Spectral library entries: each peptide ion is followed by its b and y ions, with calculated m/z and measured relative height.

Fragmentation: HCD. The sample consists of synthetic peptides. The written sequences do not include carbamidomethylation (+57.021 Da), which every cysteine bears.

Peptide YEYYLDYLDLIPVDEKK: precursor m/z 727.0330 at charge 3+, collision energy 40
147.113:31 [y1+], 275.208:23 [y2+], 293.113:64 [b2+], 358.203:13 [y6++],
404.250:18 [y3+], 456.177:33 [b3+], 471.287:18 [y8++], 519.277:21 [y4+],
618.346:11 [y5+], 619.240:3 [b4+], 715.398:100 [y6+], 828.483:11 [y7+],
847.351:8 [b6+], 862.461:3 [y14++], 941.567:7 [y8+], 1010.414:4 [b7+],
1056.594:6 [y9+]

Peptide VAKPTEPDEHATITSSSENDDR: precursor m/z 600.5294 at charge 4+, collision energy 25
175.119:9 [y1+], 290.146:20 [y2+], 368.149:23 [y6++], 405.173:29 [y3+],
411.665:18 [y7++], 455.181:13 [y8++], 519.216:100 [y4+], 588.288:17 [b11++],
638.812:23 [b12++], 648.258:54 [y5+], 695.354:26 [b13++], 735.290:44 [y6+],
745.878:31 [b14++], 789.394:23 [b15++], 822.322:16 [y7+], 832.910:23 [b16++],
876.426:9 [b17++], 909.354:16 [y8+]

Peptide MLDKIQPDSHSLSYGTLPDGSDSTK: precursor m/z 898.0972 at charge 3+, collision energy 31
147.113:10 [y1+], 245.132:15 [b2+], 248.160:7 [y2+], 335.193:12 [y3+],
355.154:5 [y7++], 360.159:16 [b3+], 403.680:4 [y8++], 450.219:7 [y4+],
488.254:15 [b4+], 594.273:26 [y6+], 601.338:25 [b5+], 626.803:16 [b11++],
726.861:12 [b13++], 729.396:21 [b6+], 806.353:100 [y8+], 919.437:16 [y9+],
982.448:17 [y19++], 1020.484:13 [y10+], 1028.508:10 [b9+], 1077.506:24 [y11+],
1078.520:18 [b20++], 1103.019:6 [y21++], 1240.569:17 [y12+], 1327.601:21 [y13+],
1440.685:7 [y14+]

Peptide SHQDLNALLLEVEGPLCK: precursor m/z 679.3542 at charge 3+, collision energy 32
147.113:15 [y1+], 225.098:7 [b2+], 307.143:51 [y2+], 348.159:8 [b6++],
353.157:4 [b3+], 383.678:25 [b7++], 401.710:2 [y7++], 420.228:4 [y3+],
440.220:29 [b8++], 468.184:9 [b4+], 496.762:30 [b9++], 517.280:40 [y4+],
553.304:9 [b10++], 574.302:100 [y5+], 581.268:10 [b5+], 617.825:4 [b11++],
671.376:4 [y12++], 695.311:23 [b6+], 703.344:58 [y6+], 766.348:89 [b7+],
802.413:64 [y7+], 879.432:93 [b8+], 931.455:51 [y8+], 992.516:62 [b9+],
1044.539:33 [y9+], 1105.600:8 [b10+], 1157.623:14 [y10+], 1234.643:11 [b11+]